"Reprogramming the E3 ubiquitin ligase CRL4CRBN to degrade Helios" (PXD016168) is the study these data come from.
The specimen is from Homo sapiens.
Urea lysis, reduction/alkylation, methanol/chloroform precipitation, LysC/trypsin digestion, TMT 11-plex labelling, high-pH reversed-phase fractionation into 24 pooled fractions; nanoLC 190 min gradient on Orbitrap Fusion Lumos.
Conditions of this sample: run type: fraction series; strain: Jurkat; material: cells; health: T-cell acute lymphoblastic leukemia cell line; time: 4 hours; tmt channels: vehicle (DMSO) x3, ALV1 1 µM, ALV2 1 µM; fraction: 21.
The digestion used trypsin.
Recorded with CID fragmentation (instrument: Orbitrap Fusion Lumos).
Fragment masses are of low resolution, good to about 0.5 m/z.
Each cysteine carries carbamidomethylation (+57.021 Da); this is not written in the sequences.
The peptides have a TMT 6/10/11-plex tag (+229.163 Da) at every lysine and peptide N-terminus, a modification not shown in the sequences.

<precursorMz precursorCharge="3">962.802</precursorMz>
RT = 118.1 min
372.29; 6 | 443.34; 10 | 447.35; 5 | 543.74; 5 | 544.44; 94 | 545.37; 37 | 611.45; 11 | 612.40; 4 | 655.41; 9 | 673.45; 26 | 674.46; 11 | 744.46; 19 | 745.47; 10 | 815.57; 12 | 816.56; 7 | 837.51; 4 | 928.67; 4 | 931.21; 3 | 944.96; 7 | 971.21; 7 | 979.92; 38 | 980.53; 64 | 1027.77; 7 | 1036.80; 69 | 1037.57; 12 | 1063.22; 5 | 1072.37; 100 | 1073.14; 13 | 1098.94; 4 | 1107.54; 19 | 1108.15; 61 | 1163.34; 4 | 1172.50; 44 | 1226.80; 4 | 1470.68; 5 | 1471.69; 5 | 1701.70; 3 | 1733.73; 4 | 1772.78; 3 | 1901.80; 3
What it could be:
- AAAPAPEEEMDECEQALAAEPKA (confidence 99%)
Mods: only the fixed ones | Elemental formula: C116[13C]8H198N28[15N]2O44S2 | Share of listed intensity explained: 73% | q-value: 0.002 | Specificity: one end was not made by the enzyme | Order not fixed by the main ion series: A1-A2, P4-A5, P6-E7, E8-M10, D11-E12, C13-A16, K22-A23
Assignments: 372.29 [b2] | 443.34 [b3] | 447.35 [y2] | 544.44 [y3] | 545.37 [y3 iso1] | 611.45 [b5] | 612.40 [b5 iso1] | 655.41 [y4-H2O] | 673.45 [y4] | 674.46 [y4 iso1] | 744.46 [y5] | 745.47 [y5 iso1] | 815.57 [y6] | 816.56 [y6 iso1] | 837.51 [b7] | 928.67 [y7] | 979.92 [b16 2+] | 1036.80 [b17 2+] | 1063.22 [b18-H2O 2+] | 1072.37 [b18 2+] | 1107.54 [b19 2+] | 1172.50 [b20 2+] | 1226.80 [b10] | 1470.68 [b12] | 1471.69 [b12 iso1]